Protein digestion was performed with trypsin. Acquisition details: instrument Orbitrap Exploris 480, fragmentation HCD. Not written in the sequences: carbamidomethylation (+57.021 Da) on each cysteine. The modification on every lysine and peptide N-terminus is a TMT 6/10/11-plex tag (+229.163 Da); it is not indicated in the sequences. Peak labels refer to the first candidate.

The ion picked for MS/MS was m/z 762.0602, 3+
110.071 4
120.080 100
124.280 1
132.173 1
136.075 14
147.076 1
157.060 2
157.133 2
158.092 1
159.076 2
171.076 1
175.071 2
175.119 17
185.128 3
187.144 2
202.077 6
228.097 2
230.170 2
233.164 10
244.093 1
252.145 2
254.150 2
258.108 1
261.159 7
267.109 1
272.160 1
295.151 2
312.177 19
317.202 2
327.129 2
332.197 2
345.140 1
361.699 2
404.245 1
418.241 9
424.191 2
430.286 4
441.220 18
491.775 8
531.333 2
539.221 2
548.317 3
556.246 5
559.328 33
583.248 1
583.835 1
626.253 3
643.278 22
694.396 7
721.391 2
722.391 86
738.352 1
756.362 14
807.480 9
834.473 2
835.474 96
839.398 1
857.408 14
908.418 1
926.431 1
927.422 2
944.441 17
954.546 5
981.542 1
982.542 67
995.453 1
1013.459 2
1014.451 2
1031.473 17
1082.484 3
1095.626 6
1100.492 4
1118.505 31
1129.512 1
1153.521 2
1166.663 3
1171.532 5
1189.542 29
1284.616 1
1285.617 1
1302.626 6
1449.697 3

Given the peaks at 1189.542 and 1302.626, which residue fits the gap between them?
Here the gap is 113.084, a match for leucine or isoleucine (L/I) with its residue mass of 113.084.

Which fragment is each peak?
110.07 imm. H
120.08 imm. F
136.08 imm. Y
147.08 int(SS-CO)
157.06 int(SS-H2O)
157.13 int(IA-CO)
158.09 y1-NH3
159.08 int(AS)
175.07 int(SS)
175.12 y1
185.13 int(IA)
230.17 whole tag
233.16 int(IF-CO)
254.15 int(IAS-H2O)
261.16 int(IF)
267.11 int(EH)
272.16 int(IAS)
295.15 y2-NH3
312.18 y2
317.20 b1
332.20 int(FIA)
424.19 y3-NH3
430.29 b2
441.22 y3
531.33 a3
539.22 y4-NH3
556.25 y4
559.33 b3
626.25 y5-NH3
643.28 y5
694.40 a4
722.39 b4
738.35 y6-H2O
756.36 y6
807.48 a5
835.47 b5
839.40 y7-H2O
857.41 y7
926.43 y8-H2O
927.42 y8-NH3
944.44 y8
954.55 a6
982.54 b6
1013.46 y9-H2O
1014.45 y9-NH3
1031.47 y9
1095.63 b7
1100.49 y10-H2O
1118.51 y10
1166.66 b8
1171.53 y11-H2O
1189.54 y11
1284.62 y12-H2O
1285.62 y12-H2O isotope
1302.63 y12
1449.70 y13

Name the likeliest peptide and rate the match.
SLEYIFIASSSTISDEHR - confident

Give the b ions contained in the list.
b1, b2, b3, b4, b5, b6, b7 and b8.

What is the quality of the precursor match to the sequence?
theoretical_mz=762.0601; error=+0.1 ppm.

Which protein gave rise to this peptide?
Proline-specific endopeptidase (AOB46_08180, A0A0N0IWT3, Chryseobacterium indologenes), residues 229 to 246; the same sequence is also encoded elsewhere (other genes: 4).

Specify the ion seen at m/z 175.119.
m/z 175.119: y1, the last residue (R), charge 1+.